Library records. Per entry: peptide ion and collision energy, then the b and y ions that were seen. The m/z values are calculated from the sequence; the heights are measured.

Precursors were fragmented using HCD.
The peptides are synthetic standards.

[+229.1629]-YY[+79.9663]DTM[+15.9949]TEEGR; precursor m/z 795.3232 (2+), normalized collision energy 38
232.140 (100%)(y2) 751.290 (92%)(b3) 175.119 (62%)(y1) 361.183 (59%)(y3)
393.234 (34%)(b1) 490.226 (30%)(y4) 852.338 (27%)(b4) 591.273 (21%)(y5)
636.263 (18%)(b2) 839.356 (13%)(y7) 1415.528 (5%)(b9) 954.383 (4%)(y8)
999.373 (4%)(b5)

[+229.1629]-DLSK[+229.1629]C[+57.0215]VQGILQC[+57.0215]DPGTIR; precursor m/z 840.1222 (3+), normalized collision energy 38
543.325 (100%)(y5) 673.879 (24%)(b8^2+) 730.421 (16%)(b9^2+) 988.521 (13%)(b13^2+)
645.368 (12%)(b7^2+) 531.805 (9%)(b5^2+) 175.119 (8%)(y1) 345.197 (8%)(b1)
581.339 (7%)(b6^2+) 786.963 (7%)(b10^2+) 850.992 (4%)(b11^2+) 458.281 (3%)(b2)
946.441 (3%)(y8) 1059.525 (3%)(y9) 451.789 (2%)(b4^2+) 1229.631 (2%)(y11)
288.203 (1%)(y2) 818.383 (1%)(y7) 1062.602 (1%)(b5) 1161.670 (1%)(b6)
1172.609 (1%)(y10)

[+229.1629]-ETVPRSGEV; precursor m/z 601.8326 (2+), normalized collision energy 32
559.329 (100%)(b3) 543.293 (83%)(b8^2+) 406.745 (44%)(b5^2+) 359.213 (39%)(b1)
844.452 (39%)(y8) 644.336 (28%)(y6) 460.260 (22%)(b2) 743.405 (11%)(y7)
450.261 (6%)(b6^2+) 478.772 (6%)(b7^2+)

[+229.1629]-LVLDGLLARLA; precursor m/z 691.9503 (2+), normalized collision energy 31
713.467 (100%)(y7) 670.434 (84%)(b4) 442.323 (26%)(b2) 590.884 (25%)(b9^2+)
343.254 (24%)(b1) 828.494 (21%)(y8) 656.445 (19%)(y6) 555.407 (18%)(b3)
941.578 (13%)(y9) 1040.646 (13%)(y10) 647.426 (10%)(b10^2+) 840.539 (9%)(b6)
727.455 (5%)(b5) 953.623 (4%)(b7) 203.139 (3%)(y2) 1024.660 (3%)(b8)
359.240 (2%)(y3) 430.277 (2%)(y4) 543.361 (2%)(y5)

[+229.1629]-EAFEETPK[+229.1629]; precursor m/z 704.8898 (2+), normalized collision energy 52
359.213 (100%)(b1) 430.250 (52%)(b2) 473.328 (31%)(y2) 376.276 (24%)(y1)
577.318 (20%)(b3) 706.361 (17%)(b4) 835.404 (5%)(b5) 574.376 (2%)(y3)

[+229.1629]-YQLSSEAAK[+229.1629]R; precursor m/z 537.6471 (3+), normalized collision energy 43
337.729 (100%)(y4^2+) 175.119 (92%)(y1) 521.292 (65%)(b2) 393.234 (44%)(b1)
609.854 (25%)(y9^2+) 634.376 (22%)(b3) 718.911 (19%)(b9^2+) 721.408 (15%)(b4)
977.558 (13%)(y7) 545.825 (12%)(y8^2+) 937.483 (10%)(b6) 489.283 (9%)(y7^2+)
808.440 (9%)(b5) 1090.642 (8%)(y8) 302.211 (7%)(y3^2+) 674.451 (6%)(y4)
890.526 (6%)(y6) 445.766 (5%)(y6^2+) 1008.520 (5%)(b7) 266.692 (4%)(y2^2+)
402.250 (4%)(y5^2+) 803.494 (4%)(y5) 603.414 (3%)(y3) 1079.557 (3%)(b8)
532.377 (2%)(y2) 1218.700 (2%)(y9)

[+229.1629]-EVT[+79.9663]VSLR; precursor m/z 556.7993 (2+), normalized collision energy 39
175.119 (100%)(y1) 359.213 (27%)(b1) 474.303 (18%)(y4) 375.235 (12%)(y3)
458.281 (12%)(b2) 288.203 (8%)(y2)